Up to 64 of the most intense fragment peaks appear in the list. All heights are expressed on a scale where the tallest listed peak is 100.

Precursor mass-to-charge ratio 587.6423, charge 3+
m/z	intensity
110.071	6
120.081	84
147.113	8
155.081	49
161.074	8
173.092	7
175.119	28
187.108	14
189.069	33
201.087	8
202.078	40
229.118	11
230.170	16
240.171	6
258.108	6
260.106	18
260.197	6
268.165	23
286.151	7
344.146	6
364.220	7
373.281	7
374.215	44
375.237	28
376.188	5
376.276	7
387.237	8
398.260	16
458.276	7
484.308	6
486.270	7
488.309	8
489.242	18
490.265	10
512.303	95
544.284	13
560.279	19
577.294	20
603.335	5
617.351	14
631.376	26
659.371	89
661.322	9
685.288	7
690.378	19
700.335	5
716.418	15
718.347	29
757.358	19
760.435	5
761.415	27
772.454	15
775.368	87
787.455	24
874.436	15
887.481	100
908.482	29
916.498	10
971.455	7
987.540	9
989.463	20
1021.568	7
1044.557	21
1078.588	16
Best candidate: (tmt)-PANFLDVGGTADAQR
Chance of being right: 0.99
Could also be: none
Modified residues: a TMT 6/10/11-plex tag on the N-terminus
Formula: C73[13C]4H122N21[15N]O25
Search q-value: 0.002
Measured neutral mass: 1759.905 Da
Termini: one end was not made by the enzyme
Fragment assignments: {"120.08": "immonium F", "155.08": "int(TA-H2O)", "173.09": "int(TA)", "175.12": "y1", "229.12": "int(LD)", "230.17": "tag ion", "258.11": "int(ADA)", "286.15": "y2-NH3", "374.22": "y3", "376.19": "int(FLD)", "398.26": "b2", "484.31": "a3", "489.24": "y4", "512.30": "b3", "560.28": "y5", "631.38": "a4", "659.37": "b4", "661.32": "y6", "700.34": "y7-H2O", "718.35": "y7", "757.36": "y8-H2O", "772.45": "b5", "775.37": "y8", "874.44": "y9", "887.48": "b6", "971.46": "y10-H2O", "989.46": "y10"}

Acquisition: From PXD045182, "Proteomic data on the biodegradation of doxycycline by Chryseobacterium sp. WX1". The sample is from Chryseobacterium sp. P567. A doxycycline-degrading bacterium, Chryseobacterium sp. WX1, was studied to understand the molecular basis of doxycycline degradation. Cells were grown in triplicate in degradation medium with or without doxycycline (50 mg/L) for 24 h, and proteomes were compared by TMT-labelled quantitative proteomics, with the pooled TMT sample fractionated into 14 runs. Sample details: strain: WX1; material: cells; time: 24 h; medium: doxycycline degradation medium. The digesting enzyme was trypsin. The fragmentation method was HCD, and the measurements were made on Orbitrap Exploris 480.